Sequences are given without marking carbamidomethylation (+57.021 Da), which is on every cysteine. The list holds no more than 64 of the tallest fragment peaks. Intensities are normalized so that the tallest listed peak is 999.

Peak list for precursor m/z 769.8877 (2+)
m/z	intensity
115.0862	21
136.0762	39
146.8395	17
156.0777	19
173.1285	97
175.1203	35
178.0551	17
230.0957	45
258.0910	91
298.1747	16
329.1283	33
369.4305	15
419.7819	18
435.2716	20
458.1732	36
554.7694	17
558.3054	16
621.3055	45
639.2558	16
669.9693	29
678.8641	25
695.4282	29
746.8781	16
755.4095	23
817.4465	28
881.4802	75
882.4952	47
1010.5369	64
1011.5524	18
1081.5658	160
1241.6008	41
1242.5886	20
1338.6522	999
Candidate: SLPCAEGEFIFLR
Estimated confidence: 99%
Other candidates: none close
Modifications: only the fixed ones; Theoretical neutral mass: 1537.7599 Da; Matched intensity: 82%; Cleavages seen: 8 of 12; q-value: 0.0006; Protein match: 5'-3' exoribonuclease 2 (XRN2, Q9H0D6); Position in protein: 293-305; Protein's organism: Homo sapiens; Specificity: one end was not made by the enzyme
Annotated peaks:
m/z 173.1285: a2
m/z 175.1203: y1
m/z 230.0957: int PC-CO
m/z 258.0910: int PC
m/z 298.1747: b3
m/z 329.1283: int PCA
m/z 435.2716: y3
m/z 458.1732: int PCAE
m/z 621.3055: y10^2+
m/z 695.4282: y5
m/z 881.4802: y7
m/z 1010.5369: y8
m/z 1081.5658: y9
m/z 1241.6008: y10
m/z 1338.6522: y11

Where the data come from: Species sampled: Homo sapiens. The study asks how the ubiquitin ligase adaptor SPOP modifies ZMYND8 in clear cell renal cell carcinoma and drives mTOR inhibitor resistance. For this dataset, tagged ZMYND8 was co-expressed with ubiquitin and SPOP in 293T cells and immunopurified (anti-HA or anti-Flag) to map ubiquitination sites. Sample details: strain: HEK293T; material: cell lysate immunoprecipitate; genotype: overexpression of tagged ZMYND8, ubiquitin and SPOP. Proteins were proteolysed with trypsin. The data come from LTQ Orbitrap Elite. Where isotope peaks gave a fragment's charge, it was converted to its singly charged m/z.